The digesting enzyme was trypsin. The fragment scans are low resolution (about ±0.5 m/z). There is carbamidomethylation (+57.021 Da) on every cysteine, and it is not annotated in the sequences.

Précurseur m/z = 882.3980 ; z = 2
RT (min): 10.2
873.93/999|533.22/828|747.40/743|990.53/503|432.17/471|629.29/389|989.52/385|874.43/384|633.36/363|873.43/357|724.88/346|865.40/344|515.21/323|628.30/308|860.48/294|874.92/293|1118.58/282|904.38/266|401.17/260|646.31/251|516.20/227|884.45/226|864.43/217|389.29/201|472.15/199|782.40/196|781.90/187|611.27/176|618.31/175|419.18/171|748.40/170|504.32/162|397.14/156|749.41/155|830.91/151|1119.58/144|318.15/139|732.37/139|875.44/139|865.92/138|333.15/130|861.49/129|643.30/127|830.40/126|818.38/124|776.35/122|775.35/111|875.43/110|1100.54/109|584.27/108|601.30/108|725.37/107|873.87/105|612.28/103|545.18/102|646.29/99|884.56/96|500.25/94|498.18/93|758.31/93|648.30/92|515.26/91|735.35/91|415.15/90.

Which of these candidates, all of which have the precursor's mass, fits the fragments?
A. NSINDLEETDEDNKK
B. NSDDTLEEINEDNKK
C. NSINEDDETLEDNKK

B, namely NSDDTLEEINEDNKK. b and y ions matched to peaks: 7 for A, 13 for B and 5 for C.

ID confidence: very strong, 99%
Interpreted peaks:
| m/z | ion |
|---|---|
| 533.22 | b5 |
| 747.40 | y6 |
| 432.17 | b4 |
| 629.29 | b6-NH3 |
| 989.52 | y8 |
| 633.36 | y5 |
| 873.43 | precursor-H2O++ |
| 515.21 | b5-H2O |
| 628.30 | b6-H2O |
| 860.48 | y7 |
| 1118.58 | y9 |
| 904.38 | b8 |
| 646.31 | b6 |
| 389.29 | y3 |
| 781.90 | y13++ |
| 618.31 | a6 |
| 748.40 | y6 isotope |
| 504.32 | y4 |
| 1119.58 | y9 isotope |
| 861.49 | y7 isotope |
| 775.35 | b7 |
| 1100.54 | y9-H2O |
| 758.31 | b7-NH3 |
| 415.15 | b4-NH3 |